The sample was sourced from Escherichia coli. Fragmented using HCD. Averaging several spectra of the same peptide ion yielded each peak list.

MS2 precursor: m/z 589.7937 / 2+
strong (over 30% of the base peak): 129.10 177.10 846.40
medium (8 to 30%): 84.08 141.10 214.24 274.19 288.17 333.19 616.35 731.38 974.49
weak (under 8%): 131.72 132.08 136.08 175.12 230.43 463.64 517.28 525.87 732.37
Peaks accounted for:
ion	m/z
y1	175.12
y2	274.19
y4	517.28
y5	616.35
y6	731.38
y7	846.40
y8	974.49
b2	333.19
a1	177.10
immonium K-NH3	84.08
y6 isotope	732.37
Sequence: (cam)-FKDDVNEVR
Confidence: 95%
Runners-up: none
PTMs: carbamidomethylation on the N-terminus
Calculated mass: 1177.5728 Da
Share of listed intensity explained: 68%